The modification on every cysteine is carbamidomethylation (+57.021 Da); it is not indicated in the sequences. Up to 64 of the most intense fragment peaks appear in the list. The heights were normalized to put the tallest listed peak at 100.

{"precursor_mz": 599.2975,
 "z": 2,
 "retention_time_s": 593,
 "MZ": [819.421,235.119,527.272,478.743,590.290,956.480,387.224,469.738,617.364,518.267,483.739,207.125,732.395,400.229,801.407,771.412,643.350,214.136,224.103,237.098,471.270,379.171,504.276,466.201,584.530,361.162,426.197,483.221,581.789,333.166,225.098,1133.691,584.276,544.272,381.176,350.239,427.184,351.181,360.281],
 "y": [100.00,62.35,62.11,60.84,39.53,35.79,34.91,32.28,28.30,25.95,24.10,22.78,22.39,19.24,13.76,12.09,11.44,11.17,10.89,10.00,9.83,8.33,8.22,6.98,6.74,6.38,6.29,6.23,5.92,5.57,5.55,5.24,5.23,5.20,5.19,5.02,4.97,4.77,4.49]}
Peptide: GSPHSDLK(+72.02)ER (high)
PTMs: lactylation on K8
Elemental formula: C49H80N16O19
Calculated mass: 1196.5786 Da
Precursor error: +1.6 ppm
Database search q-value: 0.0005
Protein: Nuclear receptor corepressor 1 (NCOR1, O75376)
Organism: Homo sapiens
Order not shown by the fragments: G1-S2, K8-R10
Peak assignments:
y3 504.276
y4 617.364
y5 732.395
y6 819.421
y7 956.480
y7++ 478.743
y8++ 527.272
b4 379.171
b5 466.201
y6-H2O 801.407
y7-H2O++ 469.738
y8-H2O++ 518.267
b3-H2O 224.103
b4-H2O 361.162
a4 351.181
p-H2O++ 590.290
PH-CO internal 207.125
HS internal 225.098
PH internal 235.119

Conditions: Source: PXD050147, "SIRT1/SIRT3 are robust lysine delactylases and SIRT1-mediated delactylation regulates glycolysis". The sample derives from Homo sapiens. The sample: strain: HepG2; material: cells; health: hepatoblastoma; genotype: wild type; extract: lysine lactylation peptide enrichment (pan anti-Kla). Digestion of the proteins employed trypsin. Fragmentation: HCD; instrument: Q Exactive HF.